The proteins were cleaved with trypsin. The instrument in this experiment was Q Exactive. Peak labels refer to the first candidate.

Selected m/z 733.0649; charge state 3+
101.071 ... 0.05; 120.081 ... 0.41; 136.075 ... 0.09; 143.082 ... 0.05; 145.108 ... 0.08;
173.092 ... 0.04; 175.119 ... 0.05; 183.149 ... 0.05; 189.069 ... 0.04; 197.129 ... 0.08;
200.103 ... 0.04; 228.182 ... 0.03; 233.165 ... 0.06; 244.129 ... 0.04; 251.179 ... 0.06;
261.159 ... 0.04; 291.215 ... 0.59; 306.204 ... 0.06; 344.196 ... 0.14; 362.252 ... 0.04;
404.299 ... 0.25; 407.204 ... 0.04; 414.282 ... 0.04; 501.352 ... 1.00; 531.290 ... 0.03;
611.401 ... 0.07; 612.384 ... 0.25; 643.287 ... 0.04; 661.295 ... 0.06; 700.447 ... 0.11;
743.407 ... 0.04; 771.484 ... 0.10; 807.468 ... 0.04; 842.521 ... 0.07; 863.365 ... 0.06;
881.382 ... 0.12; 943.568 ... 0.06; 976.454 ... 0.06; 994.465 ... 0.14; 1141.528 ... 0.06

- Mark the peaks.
  - y1, 291.215
- y2, 404.299
- y3, 501.352
- y3++, 251.179
- y5, 700.447
- y6, 771.484
- y7, 842.521
- y8, 943.568
- b2, 189.069
- b8, 661.295
- b10, 881.382
- b11, 994.465
- b12, 1141.528
- y4-H2O, 611.401
- y4-NH3, 612.384
- b8-H2O, 643.287
- b10-H2O, 863.365
- b11-H2O, 976.454
- internal AA, 143.082
- internal TA, 173.092
- internal AQ, 200.103
- internal LF-CO, 233.165
- internal TAA, 244.129
- internal LF, 261.159
- imm. Q, 101.071
- imm. F, 120.081
- imm. Y, 136.075
- whole tag, 145.108

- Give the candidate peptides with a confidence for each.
    MGGSSGALYGLFLTAAAQPLK[iTRAQ4plex] - 99%

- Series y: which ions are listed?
  y1, y2, y3, y5, y6, y7 and y8.

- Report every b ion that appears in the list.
  b2, b8, b10, b11 and b12.

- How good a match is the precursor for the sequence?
  Calculated m/z: 733.0651; error: -0.3 ppm.

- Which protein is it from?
  Triokinase/FMN cyclase (Tkfc, Q8VC30), residues 443 to 463.